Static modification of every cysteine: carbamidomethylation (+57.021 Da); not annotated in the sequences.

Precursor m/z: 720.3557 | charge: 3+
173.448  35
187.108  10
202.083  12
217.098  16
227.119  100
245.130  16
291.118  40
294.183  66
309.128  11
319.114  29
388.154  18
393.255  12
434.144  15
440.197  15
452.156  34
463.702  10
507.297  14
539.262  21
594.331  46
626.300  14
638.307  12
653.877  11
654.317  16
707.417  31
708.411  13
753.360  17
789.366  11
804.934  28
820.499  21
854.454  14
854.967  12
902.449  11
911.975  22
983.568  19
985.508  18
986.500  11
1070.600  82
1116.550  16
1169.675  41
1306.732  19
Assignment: [Acetyl]-M[Oxidation]FDVSNTHVSYLISNVFK
Match confidence: high, 85%
Mods: acetylation on the N-terminus and oxidation on M1 | Elemental formula: C98H147N23O30S | Precursor error: +2.2 ppm | Matched intensity: 60% | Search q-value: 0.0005 | Organism: Fusobacterium nucleatum | Precursor neutral mass: 2158.045 Da
Interpreted peaks: 294.18 is y(2) +FK, 393.26 is y(3) +V, 507.30 is y(4) +N, 594.33 is y(5) +S, 707.42 is y(6) +I, 820.50 is y(7) +L, 983.57 is y(8) +Y, 1070.60 is y(9) +S, 1169.68 is y(10) +V, 1306.73 is y(11) +H, 653.88 is y(11)++, 804.93 is y(14)++ +SNT, 911.98 is y(16)++ +DV, 985.51 is y(17)++ +F, 452.16 is b(3) +[Acetyl]-M[Oxidation]FD, 319.11 is b(2)-H2O, 388.15 is b(3)-CH4SO, 434.14 is b(3)-H2O, 309.13 is a(2), 187.11 is int. VS, 202.08 is int. SN, 440.20 is int. SNTH

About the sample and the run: Sample from Fusobacterium nucleatum subsp. nucleatum ATCC 23726. Recorded for this sample: strain: ATCC 23726. Peptides were produced with trypsin as the protease. Note that the data were acquired on Orbitrap Fusion with HCD fragmentation.